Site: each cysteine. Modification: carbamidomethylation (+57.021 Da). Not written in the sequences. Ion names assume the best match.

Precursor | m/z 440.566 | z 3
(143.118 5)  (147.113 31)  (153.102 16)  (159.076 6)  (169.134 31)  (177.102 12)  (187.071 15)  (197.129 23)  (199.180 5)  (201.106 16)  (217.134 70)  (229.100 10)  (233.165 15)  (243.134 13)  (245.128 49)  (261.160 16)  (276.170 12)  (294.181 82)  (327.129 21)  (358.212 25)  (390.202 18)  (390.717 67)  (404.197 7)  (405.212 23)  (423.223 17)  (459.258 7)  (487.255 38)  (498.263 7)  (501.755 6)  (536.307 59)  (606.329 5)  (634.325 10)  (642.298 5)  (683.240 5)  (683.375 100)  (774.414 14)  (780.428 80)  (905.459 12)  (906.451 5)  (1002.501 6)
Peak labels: a2 = 143.118; y1 = 147.113; b2-H2O = 153.102; y4 = 498.263; y8++ = 501.755; y6 = 774.414; y7 = 905.459; y8 = 1002.501
Proposed sequence: LGFPMYLHVDK
P(correct): 90%
Modified residues: none; Monoisotopic mass: 1318.6744 Da; Intensity explained: 10%; Bonds covered: 5 of 10; Observed mass: 1318.676 Da; Stretches of unproven order: L1-F3, Y6-L7, H8-D10

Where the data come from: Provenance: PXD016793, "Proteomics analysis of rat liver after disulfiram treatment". Source species: Rattus norvegicus. Conditions of this sample: strain: Sprague-Dawley; material: liver; treatment: none (standard diet alone); dose: 0 mg/kg body weight; medium: standard diet; time: 12 weeks. Proteins were proteolysed with trypsin. Acquired on Q Exactive with HCD.